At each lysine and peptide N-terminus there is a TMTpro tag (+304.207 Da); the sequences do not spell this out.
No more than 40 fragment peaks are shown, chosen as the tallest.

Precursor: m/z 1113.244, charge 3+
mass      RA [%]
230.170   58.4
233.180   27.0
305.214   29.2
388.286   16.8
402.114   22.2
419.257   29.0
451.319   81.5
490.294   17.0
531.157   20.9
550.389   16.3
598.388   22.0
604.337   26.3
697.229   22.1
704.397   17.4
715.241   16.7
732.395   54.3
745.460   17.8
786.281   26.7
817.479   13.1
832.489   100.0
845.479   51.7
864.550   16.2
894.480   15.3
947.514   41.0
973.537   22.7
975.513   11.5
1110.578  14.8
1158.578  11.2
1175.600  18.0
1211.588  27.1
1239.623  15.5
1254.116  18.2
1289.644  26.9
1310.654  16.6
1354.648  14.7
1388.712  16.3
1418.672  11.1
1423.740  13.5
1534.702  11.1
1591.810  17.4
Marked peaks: 832.489 y4 | 451.319 y1 | 732.395 b4 | 845.479 b5 | 947.514 y5 | 305.214 whole tag | 419.257 b1 | 1289.644 b9 | 604.337 b3 | 973.537 b6 | 598.388 y2 | 1175.600 b8 | 745.460 y3 | 704.397 a4 | 490.294 b2 | 1388.712 b10 | 1239.623 y7 | 1110.578 y6 | 1354.648 y8 | 817.479 a5 | 975.513 y10^2 | 1158.578 b8-NH3
Best hit: NANQIQSDNVYKDEYN(+0.98)SFFK, probability 99%
Calculated monoisotopic mass: 3336.7084 Da; Share of listed intensity explained: 64%; Bonds covered: 17 of 19; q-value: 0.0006; Protein's organism: Mus musculus; Observed mass: 3336.710 Da; Residues the ladder does not order: S7-D8, Y11-K12

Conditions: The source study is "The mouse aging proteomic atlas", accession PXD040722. Species of origin: Mus musculus. Conditions of this sample: strain: C57BL/6J; genotype: wild type; mixed in run: ages 6, 15, 24 and 30 months. Digestion protease: trypsin. Measured on Orbitrap Fusion Lumos.